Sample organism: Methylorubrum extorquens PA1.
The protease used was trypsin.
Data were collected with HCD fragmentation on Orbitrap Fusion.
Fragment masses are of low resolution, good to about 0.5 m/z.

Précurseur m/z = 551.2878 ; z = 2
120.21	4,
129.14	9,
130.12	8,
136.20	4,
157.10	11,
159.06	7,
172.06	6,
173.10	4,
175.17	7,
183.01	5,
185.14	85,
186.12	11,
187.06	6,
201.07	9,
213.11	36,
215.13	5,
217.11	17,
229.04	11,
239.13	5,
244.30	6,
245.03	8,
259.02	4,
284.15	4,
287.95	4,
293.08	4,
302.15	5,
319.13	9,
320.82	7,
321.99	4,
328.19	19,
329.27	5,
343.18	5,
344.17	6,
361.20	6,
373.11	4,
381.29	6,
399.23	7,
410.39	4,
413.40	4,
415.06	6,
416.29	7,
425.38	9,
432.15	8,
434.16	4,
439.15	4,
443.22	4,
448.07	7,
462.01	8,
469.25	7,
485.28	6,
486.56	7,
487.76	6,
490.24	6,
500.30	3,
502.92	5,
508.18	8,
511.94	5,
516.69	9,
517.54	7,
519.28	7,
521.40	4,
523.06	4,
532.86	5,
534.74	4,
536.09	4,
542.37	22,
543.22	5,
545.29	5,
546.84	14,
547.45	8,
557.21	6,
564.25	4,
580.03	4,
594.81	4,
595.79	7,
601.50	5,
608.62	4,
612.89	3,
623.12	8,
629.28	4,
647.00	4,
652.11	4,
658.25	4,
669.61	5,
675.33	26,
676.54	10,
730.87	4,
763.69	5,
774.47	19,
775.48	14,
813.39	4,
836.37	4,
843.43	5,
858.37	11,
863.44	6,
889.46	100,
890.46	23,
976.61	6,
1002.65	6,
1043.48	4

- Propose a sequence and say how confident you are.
  VIDVQDAWR (0.99)

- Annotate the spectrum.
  {"175.17": "y1 +R", "361.20": "y2 +W", "432.15": "y3 +A", "675.33": "y5 +QD", "774.47": "y6 +V", "889.46": "y7 +D", "1002.65": "y8 +I", "213.11": "b2 +VI", "328.19": "b3 +D", "157.10": "y1-H2O", "343.18": "y2-H2O", "344.17": "y2-NH3", "658.25": "y5-NH3", "185.14": "a2", "542.37": "precursor-H2O(2+)", "159.06": "W immonium", "890.46": "y7 13C"}